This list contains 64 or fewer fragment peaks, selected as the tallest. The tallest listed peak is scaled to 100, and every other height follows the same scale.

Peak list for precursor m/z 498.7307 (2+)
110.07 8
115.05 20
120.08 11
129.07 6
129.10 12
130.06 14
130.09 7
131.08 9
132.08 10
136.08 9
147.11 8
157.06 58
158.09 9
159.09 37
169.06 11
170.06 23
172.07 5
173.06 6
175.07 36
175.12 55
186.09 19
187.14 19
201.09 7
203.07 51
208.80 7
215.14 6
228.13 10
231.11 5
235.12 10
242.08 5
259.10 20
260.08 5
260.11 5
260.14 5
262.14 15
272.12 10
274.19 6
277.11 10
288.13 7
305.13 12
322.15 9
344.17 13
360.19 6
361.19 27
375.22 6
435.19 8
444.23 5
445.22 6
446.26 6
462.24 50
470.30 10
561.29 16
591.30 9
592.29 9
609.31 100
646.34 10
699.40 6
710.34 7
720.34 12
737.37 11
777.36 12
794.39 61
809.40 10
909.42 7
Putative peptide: SDGQFTWR
Confidence: 99%
Lower-ranked matches: none
Modifications: none
Elemental formula: C44H61N13O14
Monoisotopic mass: 995.4461 Da
Precursor mass error: +0.8 ppm
Explained intensity: 57%
Backbone bonds with an ion: 7 of 7
Observed mass: 995.447 Da
Assignments: immonium F (120.08), y_1-NH3 (158.09), immonium W (159.09), int DG (173.06), a_2 (175.07), y_1 (175.12), int GQ (186.09), b_2 (203.07), b_3-H2O (242.08), b_3 (260.08), int TW-CO (260.14), int TW (288.13), y_2-NH3 (344.17), y_5-H2O²⁺ (360.19), y_2 (361.19), y_3-H2O (444.23), y_3-NH3 (445.22), y_3 (462.24), y_4-H2O (591.30), y_4-NH3 (592.29), y_4 (609.31), y_5-NH3 (720.34), y_5 (737.37), y_6-NH3 (777.36), y_6 (794.39), y_7 (909.42)

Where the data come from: The peptides result from digestion with trypsin. Measured on Q Exactive (HCD).